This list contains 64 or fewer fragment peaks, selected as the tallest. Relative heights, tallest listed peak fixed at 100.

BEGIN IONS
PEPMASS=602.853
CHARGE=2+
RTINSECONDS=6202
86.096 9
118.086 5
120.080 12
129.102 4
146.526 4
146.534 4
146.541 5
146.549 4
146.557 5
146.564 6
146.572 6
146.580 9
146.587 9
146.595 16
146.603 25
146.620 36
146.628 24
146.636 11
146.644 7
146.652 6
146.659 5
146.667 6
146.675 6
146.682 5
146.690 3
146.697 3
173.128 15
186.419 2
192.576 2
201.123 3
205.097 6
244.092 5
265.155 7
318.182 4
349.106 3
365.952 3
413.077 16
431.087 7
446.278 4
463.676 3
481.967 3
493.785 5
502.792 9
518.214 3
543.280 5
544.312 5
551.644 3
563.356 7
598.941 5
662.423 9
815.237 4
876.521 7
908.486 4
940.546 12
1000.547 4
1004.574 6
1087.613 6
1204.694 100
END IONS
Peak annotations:
- 118.086: y1 +V
- 265.155: y2 +F
- 563.356: y5 +KGL
- 662.423: y6 +V
- 876.521: y8 +DV
- 1004.574: y9 +Q
- 502.792: y9++
- 201.123: b2 +SL
- 543.280: b5 +QDV
- 940.546: b9
- 1087.613: b10 +F
- 544.312: b10++
- 493.785: y9-H2O++
- 173.128: a2
- 1204.694: parent
- 318.182: internal GLF
- 446.278: internal KGLF
- 86.096: imm. L/I
- 120.080: imm. F
Call: SLQDVVKGLFV
Assignment confidence: secure
Explained intensity: 45%; Cleavages seen: 6 of 10; Measured neutral mass: 1203.691 Da; Stretches of unproven order: S1-L2, D4-V5, K7-L9

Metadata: The sample material stems from Homo sapiens. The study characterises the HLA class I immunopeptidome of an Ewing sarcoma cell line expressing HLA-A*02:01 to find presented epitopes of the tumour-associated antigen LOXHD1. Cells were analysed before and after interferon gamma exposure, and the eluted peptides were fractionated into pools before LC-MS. Conditions of this sample: run type: fraction series; strain: SK-N-MC expressing HLA-A*02:01; material: cells; health: Ewing sarcoma; treatment: untreated; extract: HLA class I peptides (bb7.2 immunoprecipitation); fraction: 2. The peptides were not produced by a protease digestion step. The mass spectrometer was Orbitrap Fusion.